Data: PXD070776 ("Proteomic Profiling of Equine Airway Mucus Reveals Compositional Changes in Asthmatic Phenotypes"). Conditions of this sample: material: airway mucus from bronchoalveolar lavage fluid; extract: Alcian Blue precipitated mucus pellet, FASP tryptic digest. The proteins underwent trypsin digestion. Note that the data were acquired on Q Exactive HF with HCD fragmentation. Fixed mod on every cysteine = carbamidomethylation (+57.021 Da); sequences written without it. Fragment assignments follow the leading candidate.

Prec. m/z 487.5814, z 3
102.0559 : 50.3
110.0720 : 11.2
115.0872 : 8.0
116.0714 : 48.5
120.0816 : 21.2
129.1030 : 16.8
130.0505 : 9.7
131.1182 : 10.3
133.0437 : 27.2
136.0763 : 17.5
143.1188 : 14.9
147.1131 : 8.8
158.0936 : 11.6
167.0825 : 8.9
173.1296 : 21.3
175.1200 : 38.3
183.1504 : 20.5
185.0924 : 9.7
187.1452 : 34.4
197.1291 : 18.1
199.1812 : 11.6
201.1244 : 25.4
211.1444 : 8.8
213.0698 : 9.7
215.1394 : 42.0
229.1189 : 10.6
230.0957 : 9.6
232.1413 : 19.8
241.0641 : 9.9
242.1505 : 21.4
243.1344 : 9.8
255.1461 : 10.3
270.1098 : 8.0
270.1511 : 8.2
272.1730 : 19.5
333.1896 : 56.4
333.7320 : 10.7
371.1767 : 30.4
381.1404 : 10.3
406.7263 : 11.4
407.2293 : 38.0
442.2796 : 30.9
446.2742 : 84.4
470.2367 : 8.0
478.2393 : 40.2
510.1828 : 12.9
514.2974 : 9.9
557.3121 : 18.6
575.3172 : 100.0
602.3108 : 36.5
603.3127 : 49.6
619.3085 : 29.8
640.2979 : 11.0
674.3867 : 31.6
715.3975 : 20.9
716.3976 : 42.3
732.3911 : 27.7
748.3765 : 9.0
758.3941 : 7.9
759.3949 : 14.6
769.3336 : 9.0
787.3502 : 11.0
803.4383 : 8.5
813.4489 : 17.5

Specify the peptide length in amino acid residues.
The peptide has 13 residues.

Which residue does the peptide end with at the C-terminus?
Arginine [R].

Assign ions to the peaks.
102.0559 -> imm(E) | 158.0936 -> y_1-17 | 175.1200 -> y_1 | 232.1413 -> y_2 | 242.1505 -> b_2 | 333.1896 -> y_3 | 446.2742 -> y_4 | 557.3121 -> y_5-18 | 575.3172 -> y_5 | 640.2979 -> b_6-18 | 674.3867 -> y_6 | 769.3336 -> b_7-18 | 787.3502 -> b_7

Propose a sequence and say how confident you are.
{"IQEEGTEVELTGR": "confident, 99%"}

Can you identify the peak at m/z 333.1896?
m/z 333.1896 is identified as y_3, representing the last 3 residues (TGR), charge 1+.

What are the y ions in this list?
y1, y2, y3, y4, y5 and y6.

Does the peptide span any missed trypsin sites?
Missed cleavages: none.

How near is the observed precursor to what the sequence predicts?
+4.7 ppm, based on a calculated m/z of 487.5791.